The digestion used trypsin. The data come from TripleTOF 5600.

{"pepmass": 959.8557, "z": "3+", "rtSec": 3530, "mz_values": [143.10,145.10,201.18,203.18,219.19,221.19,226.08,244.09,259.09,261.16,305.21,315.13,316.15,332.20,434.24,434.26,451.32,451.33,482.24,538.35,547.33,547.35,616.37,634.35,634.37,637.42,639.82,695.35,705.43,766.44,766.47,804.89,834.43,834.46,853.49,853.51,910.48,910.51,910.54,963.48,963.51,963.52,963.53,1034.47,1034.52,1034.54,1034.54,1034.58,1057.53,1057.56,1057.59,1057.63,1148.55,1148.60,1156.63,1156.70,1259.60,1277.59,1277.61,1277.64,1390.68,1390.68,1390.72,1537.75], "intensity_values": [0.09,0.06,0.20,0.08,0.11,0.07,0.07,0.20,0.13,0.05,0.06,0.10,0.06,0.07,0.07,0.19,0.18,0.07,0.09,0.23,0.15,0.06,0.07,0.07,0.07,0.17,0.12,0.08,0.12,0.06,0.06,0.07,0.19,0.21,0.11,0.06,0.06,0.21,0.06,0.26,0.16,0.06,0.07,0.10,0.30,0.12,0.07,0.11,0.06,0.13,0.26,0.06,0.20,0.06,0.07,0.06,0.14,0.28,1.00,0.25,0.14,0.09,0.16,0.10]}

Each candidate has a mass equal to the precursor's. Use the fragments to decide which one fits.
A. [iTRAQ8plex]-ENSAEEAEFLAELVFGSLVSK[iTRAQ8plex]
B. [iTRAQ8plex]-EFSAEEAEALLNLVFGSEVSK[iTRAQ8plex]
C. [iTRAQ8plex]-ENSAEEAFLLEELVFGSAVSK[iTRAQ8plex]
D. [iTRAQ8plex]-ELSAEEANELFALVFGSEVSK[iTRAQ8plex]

D fits best. Ion types: b and y; matched: 4 for A, 8 for B, 5 for C and 17 for D.

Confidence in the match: 0.99
Peak assignments: 244.09 [internal NE] | 259.09 [internal EE] | 305.21 [cleaved tag] | 315.13 [internal EAN] | 332.20 [internal LFA] | 434.26 [b1] | 451.32 [y1] | 538.35 [y2] | 547.35 [b2] | 616.37 [b3-H2O] | 634.37 [b3] | 637.42 [y3] | 766.47 [y4] | 834.46 [b5] | 853.49 [y5] | 910.51 [y6] | 963.51 [b6] | 1034.54 [b7] | 1057.59 [y7] | 1148.55 [b8] | 1259.60 [b9-H2O] | 1277.61 [b9] | 1390.68 [b10] | 1537.75 [b11]